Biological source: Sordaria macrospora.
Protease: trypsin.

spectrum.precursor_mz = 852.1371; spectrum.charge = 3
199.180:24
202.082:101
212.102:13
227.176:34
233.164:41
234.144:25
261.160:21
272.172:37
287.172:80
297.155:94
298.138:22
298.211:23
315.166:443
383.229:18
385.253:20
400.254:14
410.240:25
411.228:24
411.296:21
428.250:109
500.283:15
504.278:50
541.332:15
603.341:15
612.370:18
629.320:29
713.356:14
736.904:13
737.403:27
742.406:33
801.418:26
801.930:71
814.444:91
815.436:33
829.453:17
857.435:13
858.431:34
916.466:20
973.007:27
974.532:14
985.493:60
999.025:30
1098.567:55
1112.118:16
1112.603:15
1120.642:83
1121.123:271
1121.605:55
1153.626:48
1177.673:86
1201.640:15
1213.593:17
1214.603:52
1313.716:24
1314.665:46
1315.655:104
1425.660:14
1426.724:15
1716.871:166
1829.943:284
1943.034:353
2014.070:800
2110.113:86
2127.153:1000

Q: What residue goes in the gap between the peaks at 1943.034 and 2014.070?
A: The spacing comes out at 71.036. That corresponds to alanine (A), residue mass 71.037.

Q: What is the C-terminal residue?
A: K (lysine).

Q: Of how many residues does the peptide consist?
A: The peptide has 23 residues.

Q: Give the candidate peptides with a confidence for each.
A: NSLILAILDEYRPNKPNVGNVSK, confident

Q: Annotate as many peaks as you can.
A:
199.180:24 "int(LI-CO)"
202.082:101 "b(2)"
212.102:13 "int(PN)"
227.176:34 "int(LI)"
233.164:41 "none"
234.144:25 "y(2)"
261.160:21 "none"
272.172:37 "none"
287.172:80 "a(3)"
297.155:94 "b(3)-H2O"
298.138:22 "b(3)-NH3"
298.211:23 "int(ILA)"
315.166:443 "b(3)"
383.229:18 "none"
385.253:20 "none"
400.254:14 "a(4)"
410.240:25 "b(4)-H2O"
411.228:24 "b(4)-NH3"
411.296:21 "int(LILA)"
428.250:109 "b(4)"
500.283:15 "none"
504.278:50 "y(5)"
541.332:15 "b(5)"
603.341:15 "y(6)"
612.370:18 "b(6)"
629.320:29 "none"
713.356:14 "none"
736.904:13 "y(13)++"
737.403:27 "none"
742.406:33 "none"
801.418:26 "y(14)++"
801.930:71 "none"
814.444:91 "y(8)"
815.436:33 "none"
829.453:17 "none"
857.435:13 "none"
858.431:34 "none"
916.466:20 "none"
973.007:27 "none"
974.532:14 "none"
985.493:60 "none"
999.025:30 "y(18)-NH3++"
1098.567:55 "none"
1112.118:16 "y(20)-NH3++"
1112.603:15 "none"
1120.642:83 "none"
1121.123:271 "none"
1121.605:55 "none"
1153.626:48 "y(11)"
1177.673:86 "none"
1201.640:15 "none"
1213.593:17 "none"
1214.603:52 "none"
1313.716:24 "none"
1314.665:46 "none"
1315.655:104 "none"
1425.660:14 "none"
1426.724:15 "none"
1716.871:166 "y(15)"
1829.943:284 "y(16)"
1943.034:353 "y(17)"
2014.070:800 "y(18)"
2110.113:86 "y(19)-NH3"
2127.153:1000 "y(19)"
Probable second peptide in the scan: FLQTDIQDIEDLPR (2+), giving b(2) 261.160, y(2) 272.172, y(3) 385.253, y(4) 500.283, y(5) 629.320, y(6) 742.406, y(7) 857.435, y(8) 985.493